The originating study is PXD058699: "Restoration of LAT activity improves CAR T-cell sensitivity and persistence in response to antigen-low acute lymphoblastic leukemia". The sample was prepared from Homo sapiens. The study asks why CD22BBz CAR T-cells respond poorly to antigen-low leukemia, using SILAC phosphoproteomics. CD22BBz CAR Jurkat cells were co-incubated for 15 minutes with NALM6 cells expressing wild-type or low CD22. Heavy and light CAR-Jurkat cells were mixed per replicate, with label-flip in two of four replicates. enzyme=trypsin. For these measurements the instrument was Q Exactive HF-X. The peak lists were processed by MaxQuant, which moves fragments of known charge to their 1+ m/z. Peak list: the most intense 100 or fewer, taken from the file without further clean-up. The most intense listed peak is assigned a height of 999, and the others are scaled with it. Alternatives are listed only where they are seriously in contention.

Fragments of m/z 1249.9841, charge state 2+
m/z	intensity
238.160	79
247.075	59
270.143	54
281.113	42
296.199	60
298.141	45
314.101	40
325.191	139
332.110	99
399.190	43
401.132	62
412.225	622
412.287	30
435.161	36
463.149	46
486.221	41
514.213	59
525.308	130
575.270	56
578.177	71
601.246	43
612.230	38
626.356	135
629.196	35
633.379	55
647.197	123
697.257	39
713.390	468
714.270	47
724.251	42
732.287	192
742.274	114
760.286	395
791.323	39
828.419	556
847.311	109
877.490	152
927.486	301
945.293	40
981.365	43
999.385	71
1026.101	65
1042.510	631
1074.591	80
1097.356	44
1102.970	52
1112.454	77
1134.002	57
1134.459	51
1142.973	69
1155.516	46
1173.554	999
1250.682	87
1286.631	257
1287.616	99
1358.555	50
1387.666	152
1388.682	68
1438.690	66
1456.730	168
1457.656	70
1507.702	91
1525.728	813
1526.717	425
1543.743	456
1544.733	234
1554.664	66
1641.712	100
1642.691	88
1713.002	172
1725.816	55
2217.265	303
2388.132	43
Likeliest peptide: MDSEDS(+79.97)ISS(+79.97)TIMDVDSTISSGR(+6.02)
Posterior probability: 95%
Mods: phosphorylation on S6, phosphorylation on S9 and a heavy SILAC label on R22; Molecular formula: C85[13C]6H155N25O48P2S2; Theoretical neutral mass: 2497.9574 Da; Precursor error: -1.5 ppm; Intensity explained: 55%; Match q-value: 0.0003; Neutral mass: 2497.954 Da
Assigned peaks:
* 238.160 = y(2)
* 247.075 = b(2)
* 325.191 = y(3)
* 332.110 = DSE internal
* 412.225 = y(4)
* 463.149 = b(4)
* 525.308 = y(5)
* 578.177 = b(5)
* 626.356 = y(6)
* 647.197 = b(6)-H3PO4
* 713.390 = y(7)
* 760.286 = b(7)-H3PO4
* 828.419 = y(8)
* 847.311 = b(8)-H3PO4
* 927.486 = y(9)
* 945.293 = b(8)
* 1042.510 = y(10)
* 1173.554 = y(11)
* 1286.631 = y(12)
* 1387.666 = y(13)
* 1543.743 = y(15)-H3PO4
* 1554.664 = y(14)
* 1641.712 = y(15)